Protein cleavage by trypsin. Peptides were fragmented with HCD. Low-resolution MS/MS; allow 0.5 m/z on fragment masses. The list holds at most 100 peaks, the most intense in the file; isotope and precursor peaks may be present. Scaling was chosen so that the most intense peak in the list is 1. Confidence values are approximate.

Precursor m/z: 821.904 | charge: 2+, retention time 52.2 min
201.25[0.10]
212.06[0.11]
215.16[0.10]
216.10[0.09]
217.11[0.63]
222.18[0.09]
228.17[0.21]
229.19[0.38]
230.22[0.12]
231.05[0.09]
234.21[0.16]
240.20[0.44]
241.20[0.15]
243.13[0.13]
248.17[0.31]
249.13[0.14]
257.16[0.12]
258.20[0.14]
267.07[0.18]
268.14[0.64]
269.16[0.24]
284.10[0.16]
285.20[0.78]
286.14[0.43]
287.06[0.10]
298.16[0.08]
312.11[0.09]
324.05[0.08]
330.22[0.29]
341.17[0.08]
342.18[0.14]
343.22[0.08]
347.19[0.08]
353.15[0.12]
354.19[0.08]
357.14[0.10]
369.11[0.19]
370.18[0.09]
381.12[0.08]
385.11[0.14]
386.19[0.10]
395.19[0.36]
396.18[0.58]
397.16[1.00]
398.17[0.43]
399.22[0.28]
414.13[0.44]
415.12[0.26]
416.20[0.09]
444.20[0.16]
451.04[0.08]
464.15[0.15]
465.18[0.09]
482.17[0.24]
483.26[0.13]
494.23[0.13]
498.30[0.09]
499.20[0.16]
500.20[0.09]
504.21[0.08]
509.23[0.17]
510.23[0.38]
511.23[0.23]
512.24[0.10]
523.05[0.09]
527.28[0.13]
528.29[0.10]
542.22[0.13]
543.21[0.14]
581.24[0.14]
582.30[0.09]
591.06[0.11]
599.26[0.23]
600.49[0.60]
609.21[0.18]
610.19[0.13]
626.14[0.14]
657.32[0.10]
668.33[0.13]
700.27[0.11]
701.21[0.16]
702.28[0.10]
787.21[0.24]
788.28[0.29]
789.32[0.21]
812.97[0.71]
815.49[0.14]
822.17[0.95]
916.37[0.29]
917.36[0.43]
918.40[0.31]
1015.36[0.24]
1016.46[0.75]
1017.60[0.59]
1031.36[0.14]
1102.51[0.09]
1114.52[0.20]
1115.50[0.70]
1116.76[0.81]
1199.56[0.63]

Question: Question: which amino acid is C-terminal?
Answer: Lysine (K)

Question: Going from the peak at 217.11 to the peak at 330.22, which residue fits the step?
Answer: The gap comes to 113.11. The residue that fits is leucine or isoleucine (L/I), residue mass 113.08.

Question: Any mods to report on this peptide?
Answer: Negative.

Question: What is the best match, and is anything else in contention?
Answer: SELNPADTFSSFISK (confidence 0.99)

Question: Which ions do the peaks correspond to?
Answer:
b2	217.11
y2	234.21
b3-H2O	312.11
b3	330.22
y3	347.19
b4	444.20
y4	494.23
y5	581.24
y11++	600.49
y6	668.33
prec-H2O++	812.97
y7	815.49
y8	916.37
y9	1031.36
y10	1102.51
y11	1199.56

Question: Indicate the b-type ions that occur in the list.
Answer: b2, b3 and b4.